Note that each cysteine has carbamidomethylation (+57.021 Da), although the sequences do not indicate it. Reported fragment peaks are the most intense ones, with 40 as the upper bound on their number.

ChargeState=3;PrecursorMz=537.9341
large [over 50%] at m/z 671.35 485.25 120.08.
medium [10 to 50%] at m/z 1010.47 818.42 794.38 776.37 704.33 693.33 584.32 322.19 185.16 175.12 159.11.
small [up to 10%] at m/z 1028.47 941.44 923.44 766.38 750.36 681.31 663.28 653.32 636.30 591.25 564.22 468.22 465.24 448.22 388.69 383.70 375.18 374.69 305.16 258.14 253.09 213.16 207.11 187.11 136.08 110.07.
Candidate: IVDHGNGTFSVYFR
Confidence: 99%
Calculated monoisotopic mass: 1610.7841 Da
Precursor error: -2.3 ppm
Share of listed intensity explained: 87%
Precursor neutral mass: 1610.780 Da
Order not fixed by the main ion series: I1-V2, D3-H4, G5-N6
Peak assignments:
ion	m/z
H immonium	110.07
F immonium	120.08
Y immonium	136.08
internal SV-CO	159.11
y1+	175.12
a2+	185.16
internal SV	187.11
b2+	213.16
internal DH	253.09
y2-NH3+	305.16
y2+	322.19
b8-H2O++	388.69
b4+	465.24
y3-NH3+	468.22
y3+	485.25
y4+	584.32
b6+	636.30
y5+	671.35
b7+	693.33
a8+	766.38
b8-H2O+	776.37
b8+	794.38
y6+	818.42
b9-H2O+	923.44
b9+	941.44
b10-H2O+	1010.47
b10+	1028.47

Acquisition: Fragmentation method: HCD. Sample: chemically synthesised peptides.